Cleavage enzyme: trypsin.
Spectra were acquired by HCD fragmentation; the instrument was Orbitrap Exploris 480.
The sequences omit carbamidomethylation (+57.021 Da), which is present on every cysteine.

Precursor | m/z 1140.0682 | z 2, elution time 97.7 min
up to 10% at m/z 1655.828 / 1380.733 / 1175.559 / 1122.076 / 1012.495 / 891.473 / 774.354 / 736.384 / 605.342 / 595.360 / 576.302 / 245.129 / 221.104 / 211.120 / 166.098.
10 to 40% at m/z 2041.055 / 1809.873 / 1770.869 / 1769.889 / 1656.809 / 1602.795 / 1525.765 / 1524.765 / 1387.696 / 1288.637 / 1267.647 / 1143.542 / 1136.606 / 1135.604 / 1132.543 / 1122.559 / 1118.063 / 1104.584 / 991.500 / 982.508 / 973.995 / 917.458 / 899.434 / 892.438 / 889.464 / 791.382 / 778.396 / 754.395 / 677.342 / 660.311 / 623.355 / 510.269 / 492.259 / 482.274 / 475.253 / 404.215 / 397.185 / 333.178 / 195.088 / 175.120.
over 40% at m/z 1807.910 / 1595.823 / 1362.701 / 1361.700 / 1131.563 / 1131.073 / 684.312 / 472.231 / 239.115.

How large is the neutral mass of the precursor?
The m/z less the proton mass (1.00728), all multiplied by 2, is 2278.122 Da.

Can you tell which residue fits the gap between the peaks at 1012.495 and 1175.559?
Gap 163.064: tyrosine (Y), residue mass 163.063.

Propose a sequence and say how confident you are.
#1 WERPDTNLYLVTNPFGGGSR - high, 99%

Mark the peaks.
175.120 [y1] | 245.129 [y2-NH3] | 472.231 [b3] | 660.311 [y7-NH3] | 677.342 [y7] | 684.312 [b5] | 774.354 [y8-NH3] | 791.382 [y8] | 892.438 [y9] | 973.995 [y18-NH3^2] | 982.508 [y18^2] | 991.500 [y10] | 1012.495 [b8] | 1104.584 [y11] | 1131.073 [precursor-H2O^2] | 1131.563 [precursor-NH3^2] | 1175.559 [b9] | 1267.647 [y12] | 1288.637 [b10] | 1380.733 [y13] | 1387.696 [b11] | 1595.823 [y15] | 1602.795 [b13] | 1807.910 [y17]
Another precursor seems to contribute: HTTGILMYPEPFITTTAAGEK [z=2] - 239.115 [b2] | 333.178 [y3] | 397.185 [b4] | 404.215 [y4] | 475.253 [y5] | 510.269 [b5] | 576.302 [y6] | 623.355 [b6] | 754.395 [b7] | 778.396 [y8] | 917.458 [b8] | 1135.604 [y11] | 1361.700 [y13] | 1524.765 [y14]